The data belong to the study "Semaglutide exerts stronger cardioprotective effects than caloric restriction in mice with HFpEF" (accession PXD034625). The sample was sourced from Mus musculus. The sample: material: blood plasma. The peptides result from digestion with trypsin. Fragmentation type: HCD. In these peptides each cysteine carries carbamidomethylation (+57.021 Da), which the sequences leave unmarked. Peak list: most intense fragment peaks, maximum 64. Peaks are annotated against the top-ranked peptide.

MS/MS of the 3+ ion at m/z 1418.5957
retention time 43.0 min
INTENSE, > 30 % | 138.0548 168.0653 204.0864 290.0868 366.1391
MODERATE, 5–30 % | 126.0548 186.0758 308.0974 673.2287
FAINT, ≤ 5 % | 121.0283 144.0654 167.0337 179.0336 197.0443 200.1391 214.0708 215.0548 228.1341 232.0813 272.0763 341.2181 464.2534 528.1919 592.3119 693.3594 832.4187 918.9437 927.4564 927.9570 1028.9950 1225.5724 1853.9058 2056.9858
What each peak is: 464.2534: y4 | 592.3119: y5 +Q | 693.3594: y6 +T | 228.1341: b2 +NL | 341.2181: b3 +I | 832.4187: b7 | 200.1391: a2 | 138.0548: HexNAc fragment | 144.0654: HexNAc fragment | 168.0653: HexNAc-2H2O | 186.0758: HexNAc-H2O | 204.0864: HexNAc | 290.0868: NeuGc-H2O | 308.0974: NeuGc | 366.1391: HexHexNAc | 528.1919: Hex2HexNAc | 927.4564: Y0++ | 1028.9950: Y1++ | 1853.9058: Y0 | 2056.9858: Y1 | 927.9570: Y0++ isotope
Call: NLINDYVSNQTQGM(+15.99)IK, glycosylated (about 2400 Da of glycan, composition uncertain)
Estimated probability: 90%
Alternatives: -